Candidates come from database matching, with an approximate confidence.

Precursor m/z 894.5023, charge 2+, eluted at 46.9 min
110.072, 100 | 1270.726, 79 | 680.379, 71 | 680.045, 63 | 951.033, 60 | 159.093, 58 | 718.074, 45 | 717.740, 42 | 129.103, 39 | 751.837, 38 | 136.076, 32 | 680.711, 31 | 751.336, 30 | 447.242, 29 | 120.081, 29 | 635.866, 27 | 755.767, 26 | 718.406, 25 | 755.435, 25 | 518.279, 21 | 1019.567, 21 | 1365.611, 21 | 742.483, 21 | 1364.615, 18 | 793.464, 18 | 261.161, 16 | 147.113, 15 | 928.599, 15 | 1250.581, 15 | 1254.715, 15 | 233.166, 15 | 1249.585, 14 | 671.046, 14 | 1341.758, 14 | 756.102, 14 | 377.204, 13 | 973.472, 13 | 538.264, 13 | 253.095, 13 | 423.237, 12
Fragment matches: 147.113 y1+ +K | 742.483 y7+ | 1270.726 y12+ | 635.866 y12++ | 1341.758 y13+ +A | 261.161 b2+ +LF | 447.242 b3+ +W | 518.279 b4+ +A | 129.103 y1-H2O+ | 233.166 a2+ | 120.081 imm(F) | 159.093 imm(W)
Sequence: LFWAPNMSVGVNVLLK
Confidence: 0.90
PTMs: none
Formula: C85H134N20O20S
Mass error: +5.4 ppm
Bond coverage: 5 of 15
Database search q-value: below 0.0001
From protein: 4-hydroxy-tetrahydrodipicolinate reductase (dapB, Q72BM6)
Organism: Nitratidesulfovibrio vulgaris
Observed mass: 1786.990 Da

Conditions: Species in the dataset: Nitratidesulfovibrio vulgaris str. Hildenborough and Methanococcus maripaludis S2. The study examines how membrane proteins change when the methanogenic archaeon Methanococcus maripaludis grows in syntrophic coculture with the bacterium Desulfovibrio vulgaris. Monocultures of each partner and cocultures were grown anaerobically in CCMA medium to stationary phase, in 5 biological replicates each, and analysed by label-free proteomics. Conditions of this sample: material: whole cells; medium: CCMA medium, anaerobic, 37 °C; time: stationary phase. Peptides were produced with trypsin as the protease. How were the spectra acquired? On Orbitrap Exploris 480, using HCD.